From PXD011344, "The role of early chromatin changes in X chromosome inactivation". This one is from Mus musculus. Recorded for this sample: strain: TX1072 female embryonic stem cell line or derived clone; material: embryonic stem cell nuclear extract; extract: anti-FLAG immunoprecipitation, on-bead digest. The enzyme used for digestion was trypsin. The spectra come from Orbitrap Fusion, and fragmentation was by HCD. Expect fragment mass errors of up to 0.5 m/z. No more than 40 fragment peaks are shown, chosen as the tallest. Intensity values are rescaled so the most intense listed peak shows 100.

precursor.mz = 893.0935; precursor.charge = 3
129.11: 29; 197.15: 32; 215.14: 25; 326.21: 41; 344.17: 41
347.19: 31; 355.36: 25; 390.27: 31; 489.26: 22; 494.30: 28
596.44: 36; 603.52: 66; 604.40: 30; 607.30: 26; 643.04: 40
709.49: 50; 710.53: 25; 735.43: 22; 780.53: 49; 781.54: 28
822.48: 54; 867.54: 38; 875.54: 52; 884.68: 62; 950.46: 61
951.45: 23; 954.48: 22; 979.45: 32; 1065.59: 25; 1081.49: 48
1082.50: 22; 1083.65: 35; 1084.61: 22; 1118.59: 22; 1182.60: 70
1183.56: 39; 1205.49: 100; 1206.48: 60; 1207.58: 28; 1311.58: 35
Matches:
1. RLAALALASSENSSTPEECEEVNEK (confidence 90%)
PTMs: none
Theoretical neutral mass: 2676.2549 Da
Backbone bonds with an ion: 11 of 24
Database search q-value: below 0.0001
Protein: Nucleolar protein 56 (Nop56, Q9D6Z1)
Residues the ladder does not order: R1-A6, N12-S13, S14-T15, P16-E17, E18-E21, N23-K25
Labelled peaks:
- 129.11: a1 or y1-H2O
- 355.36: b7^2
- 390.27: y3
- 489.26: y4
- 596.44: b6
- 603.52: y10^2
- 643.04: b13^2
- 709.49: b7
- 710.53: b7 iso1
- 780.53: b8
- 781.54: b8 iso1
- 867.54: b9
- 954.48: b10
- 979.45: y8
- 1065.59: b11-H2O
- 1083.65: b11
- 1084.61: b11 iso1
- 1205.49: y10
- 1206.48: y10 iso1